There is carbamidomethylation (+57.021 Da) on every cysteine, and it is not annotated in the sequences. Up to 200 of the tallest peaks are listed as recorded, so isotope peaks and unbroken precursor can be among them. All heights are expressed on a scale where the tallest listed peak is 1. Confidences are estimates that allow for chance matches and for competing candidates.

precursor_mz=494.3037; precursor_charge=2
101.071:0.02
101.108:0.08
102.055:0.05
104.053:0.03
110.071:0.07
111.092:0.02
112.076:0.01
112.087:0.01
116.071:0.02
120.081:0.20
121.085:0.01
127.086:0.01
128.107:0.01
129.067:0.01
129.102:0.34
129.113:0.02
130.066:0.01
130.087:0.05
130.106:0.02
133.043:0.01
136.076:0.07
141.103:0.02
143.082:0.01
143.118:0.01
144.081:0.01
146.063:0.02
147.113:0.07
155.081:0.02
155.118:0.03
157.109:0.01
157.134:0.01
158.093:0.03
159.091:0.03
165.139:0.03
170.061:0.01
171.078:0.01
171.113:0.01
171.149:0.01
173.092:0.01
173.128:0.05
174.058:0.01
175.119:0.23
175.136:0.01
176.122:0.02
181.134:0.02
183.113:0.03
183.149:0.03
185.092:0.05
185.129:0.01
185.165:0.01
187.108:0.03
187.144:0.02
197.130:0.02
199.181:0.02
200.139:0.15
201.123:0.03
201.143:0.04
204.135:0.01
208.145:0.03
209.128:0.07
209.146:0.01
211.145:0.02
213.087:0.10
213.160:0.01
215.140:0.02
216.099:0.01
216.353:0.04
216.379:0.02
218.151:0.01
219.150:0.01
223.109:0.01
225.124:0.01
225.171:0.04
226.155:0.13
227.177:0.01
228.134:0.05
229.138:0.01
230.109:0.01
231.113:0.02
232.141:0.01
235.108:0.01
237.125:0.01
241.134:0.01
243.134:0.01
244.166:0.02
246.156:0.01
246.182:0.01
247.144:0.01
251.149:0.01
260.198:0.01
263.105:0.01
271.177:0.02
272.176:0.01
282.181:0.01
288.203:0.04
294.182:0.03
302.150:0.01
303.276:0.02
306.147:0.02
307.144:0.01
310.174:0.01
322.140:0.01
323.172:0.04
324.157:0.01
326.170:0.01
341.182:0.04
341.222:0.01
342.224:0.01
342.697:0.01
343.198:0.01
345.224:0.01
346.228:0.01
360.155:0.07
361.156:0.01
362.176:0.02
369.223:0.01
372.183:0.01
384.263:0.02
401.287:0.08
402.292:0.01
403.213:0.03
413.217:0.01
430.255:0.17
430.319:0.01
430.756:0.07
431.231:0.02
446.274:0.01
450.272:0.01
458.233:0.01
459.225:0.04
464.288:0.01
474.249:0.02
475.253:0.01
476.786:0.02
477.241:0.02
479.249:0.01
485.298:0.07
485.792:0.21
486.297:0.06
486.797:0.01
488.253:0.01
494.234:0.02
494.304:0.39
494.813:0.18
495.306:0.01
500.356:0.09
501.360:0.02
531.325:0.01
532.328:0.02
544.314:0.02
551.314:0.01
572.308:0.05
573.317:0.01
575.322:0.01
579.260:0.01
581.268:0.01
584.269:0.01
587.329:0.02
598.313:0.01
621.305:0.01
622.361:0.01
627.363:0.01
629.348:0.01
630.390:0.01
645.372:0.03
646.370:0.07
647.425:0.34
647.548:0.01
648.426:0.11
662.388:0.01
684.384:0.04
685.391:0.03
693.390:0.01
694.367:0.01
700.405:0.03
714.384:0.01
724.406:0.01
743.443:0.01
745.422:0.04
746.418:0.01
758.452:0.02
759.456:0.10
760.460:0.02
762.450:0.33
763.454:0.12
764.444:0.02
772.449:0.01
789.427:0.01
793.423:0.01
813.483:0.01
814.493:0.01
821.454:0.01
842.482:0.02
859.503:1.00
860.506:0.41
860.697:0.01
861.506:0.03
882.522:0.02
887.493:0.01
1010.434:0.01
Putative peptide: KPDFVLIR
P(correct): 99%
Alternative assignments: none in contention
Monoisotopic mass: 986.5913 Da | Share of listed intensity explained: 62% | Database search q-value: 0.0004 | Protein: Synapsin-1 (SYN1, P17600) | Protein positions: 179-186 | Taxon: Homo sapiens | Precursor neutral mass: 986.593 Da | Cleavage: one end was not made by the enzyme
Fragment ions:
a1	101.108
imm(R-NH3)	112.087
imm(F)	120.081
imm(F) iso1	121.085
imm(R)	129.113
y1-H2O	157.109
y1-NH3	158.093
y1	175.119
y1 iso1	176.122
int PD-CO	185.092
int VL-CO	185.165
int LI-CO	199.181
b2-H2O	208.145
b2-NH3	209.128
b2-H2O iso1	209.146
int PD	213.087
int VL	213.160
int FV-CO	219.150
b2	226.155
int LI	227.177
int DF-CO	235.108
int FV	247.144
int DF	263.105
y2-NH3	271.177
y2	288.203
b3-H2O	323.172
b3-NH3	324.157
b3	341.182
int PDF	360.155
int PDF iso1	361.156
y3-NH3	384.263
y3	401.287
y3 iso1	402.292
y7++	430.255
y7++ iso1	430.756
int PDFV	459.225
int DFVL	475.253
parent-H2O++	485.298
parent-NH3++	485.792
parent-NH3++ iso1	486.297
parent-NH3++ iso2	486.797
b4	488.253
parent++	494.304
y4	500.356
y4 iso1	501.360
int PDFVL	572.308
y5	647.425
y5 iso1	648.426
int PDFVLI	685.391
b6	700.405
y6-NH3	745.422
y6-NH3 iso1	746.418
y6	762.450
y6 iso1	763.454
b7	813.483
b7 iso1	814.493
y7-NH3	842.482
y7	859.503
y7 iso1	860.506
y7 iso2	861.506

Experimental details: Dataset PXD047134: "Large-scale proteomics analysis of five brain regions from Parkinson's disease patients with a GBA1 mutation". Origin (species): Homo sapiens. Sample details: material: brain tissue; clinical group: idiopathic Parkinson's disease. The digestion used trypsin. Recorded with HCD fragmentation (instrument: Q Exactive HF).